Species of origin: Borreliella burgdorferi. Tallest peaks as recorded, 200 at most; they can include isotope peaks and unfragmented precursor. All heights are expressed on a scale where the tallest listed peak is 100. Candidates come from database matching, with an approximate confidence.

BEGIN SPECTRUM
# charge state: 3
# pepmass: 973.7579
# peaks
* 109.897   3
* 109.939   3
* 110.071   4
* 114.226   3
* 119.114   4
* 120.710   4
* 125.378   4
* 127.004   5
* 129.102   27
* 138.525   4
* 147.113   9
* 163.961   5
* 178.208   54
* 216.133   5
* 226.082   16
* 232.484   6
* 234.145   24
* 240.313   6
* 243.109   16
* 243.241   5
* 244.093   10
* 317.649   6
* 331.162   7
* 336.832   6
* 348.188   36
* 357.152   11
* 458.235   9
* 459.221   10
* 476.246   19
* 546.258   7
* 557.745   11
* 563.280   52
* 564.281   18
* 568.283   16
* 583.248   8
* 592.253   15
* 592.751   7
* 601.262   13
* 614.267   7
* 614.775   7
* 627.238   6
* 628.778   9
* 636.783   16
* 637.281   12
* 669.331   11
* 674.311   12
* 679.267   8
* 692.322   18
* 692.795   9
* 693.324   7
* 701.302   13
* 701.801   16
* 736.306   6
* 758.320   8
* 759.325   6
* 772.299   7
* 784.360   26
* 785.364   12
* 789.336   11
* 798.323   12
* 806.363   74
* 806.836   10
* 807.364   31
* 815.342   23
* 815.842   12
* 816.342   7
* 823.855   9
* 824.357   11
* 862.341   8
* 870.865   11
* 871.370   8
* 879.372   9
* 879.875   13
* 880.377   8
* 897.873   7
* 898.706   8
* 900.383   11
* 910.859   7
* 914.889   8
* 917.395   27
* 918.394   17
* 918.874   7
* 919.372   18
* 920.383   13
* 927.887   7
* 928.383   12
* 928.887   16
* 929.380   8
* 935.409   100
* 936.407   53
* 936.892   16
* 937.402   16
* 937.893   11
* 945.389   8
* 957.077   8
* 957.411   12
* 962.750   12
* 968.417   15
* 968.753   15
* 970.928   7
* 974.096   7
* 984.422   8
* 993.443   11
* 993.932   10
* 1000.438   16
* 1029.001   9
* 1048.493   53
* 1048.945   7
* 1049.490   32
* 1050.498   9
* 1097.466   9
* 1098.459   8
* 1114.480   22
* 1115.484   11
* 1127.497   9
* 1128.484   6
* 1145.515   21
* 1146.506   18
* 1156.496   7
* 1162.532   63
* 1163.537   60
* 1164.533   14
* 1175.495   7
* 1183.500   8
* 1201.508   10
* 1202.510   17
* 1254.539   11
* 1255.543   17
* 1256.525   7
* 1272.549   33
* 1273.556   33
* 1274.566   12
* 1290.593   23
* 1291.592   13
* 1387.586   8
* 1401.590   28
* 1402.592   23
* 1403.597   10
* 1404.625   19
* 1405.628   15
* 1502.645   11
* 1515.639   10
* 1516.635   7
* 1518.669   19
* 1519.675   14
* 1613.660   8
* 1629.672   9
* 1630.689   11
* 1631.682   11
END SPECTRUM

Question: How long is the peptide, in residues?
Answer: Residues: 26.

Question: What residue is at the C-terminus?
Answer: It is lysine (K).

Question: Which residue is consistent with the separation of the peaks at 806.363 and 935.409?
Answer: Between the peaks lies a gap of 129.046, matching glutamate (E), for which the residue mass is 129.043.

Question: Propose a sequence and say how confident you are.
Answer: KTNSHTN[+0.9840]SENSAENNQNLENESQNSK - good, 95%

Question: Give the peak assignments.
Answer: Imm-H 110.071, y1-H2O 129.102, y1 147.113, y2-H2O 216.133, int. EN-H2O 226.082, y2 234.145, int. NQ 243.109, int. EN 244.093, y3-NH3 331.162, y3 348.188, int. NNQ 357.152, y4-H2O 458.235, y4-NH3 459.221, y4 476.246, y5-NH3 546.258, b10^2 557.745, y5 563.280, y5 iso1 564.281, b5 568.283, b11-H2O^2 592.253, b11-H2O^2 iso1 592.751, b11^2 601.262, b12^2 636.783, b12^2 iso1 637.281, b6 669.331, y6-H2O 674.311, y6 692.322, b13-NH3^2 692.795, y6 iso1 693.324, b13^2 701.302, b13^2 iso1 701.801, b14^2 758.320, b7 784.360, b7 iso1 785.364, y7-NH3 789.336, y7 806.363, b15-NH3^2 806.836, y7 iso1 807.364, b15^2 815.342, b15^2 iso1 815.842, b15^2 iso2 816.342, y14^2 824.357, b16-NH3^2 870.865, b16-NH3^2 iso1 871.370, b16^2 879.372, b16^2 iso1 879.875, b16^2 iso2 880.377, y8-H2O 917.395, y8-H2O iso1 918.394, b17-NH3^2 927.887, b17-NH3^2 iso1 928.383, b17-NH3^2 iso2 928.887, b17-NH3^2 iso3 929.380, y8 935.409, y8 iso1 936.407, y8 iso2 937.402, b18-NH3^2 984.422, b9 1000.438, y9 1048.493, b19-NH3^2 1048.945, y9 iso1 1049.490, y9 iso2 1050.498, b10-NH3 1097.466, b10-NH3 iso1 1098.459, b10 1114.480, b10 iso1 1115.484, y10-NH3 1145.515, y10-NH3 iso1 1146.506, y10 1162.532, y10 iso1 1163.537, y10 iso2 1164.533, b11-H2O 1183.500, b11 1201.508, b12-H2O 1254.539, b12 1272.549, y11-NH3 1273.556, y11-NH3 iso1 1274.566, y11 1290.593, y11 iso1 1291.592, b13 1401.590, b13 iso1 1402.592, b13 iso2 1403.597, y12 1404.625, y12 iso1 1405.628, b14 1515.639, b14 iso1 1516.635, y13 1518.669, y13 iso1 1519.675, b15 1629.672, y14-NH3 1630.689, y14-NH3 iso1 1631.682

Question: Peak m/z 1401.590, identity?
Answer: m/z 1401.590 is due to b13, that is, the first 13 residues (KTNSHTNSENSAE), charge 1+.

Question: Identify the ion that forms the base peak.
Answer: That's y8 at m/z 935.409, in other words the last 8 residues (ENESQNSK), charge 1+.

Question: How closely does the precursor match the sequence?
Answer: By calculation the m/z is 973.7576, which means an error of +0.3 ppm.

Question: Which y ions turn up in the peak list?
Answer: y1, y2, y3, y4, y5, y6, y7, y8, y9, y10, y11, y12, y13 and y14.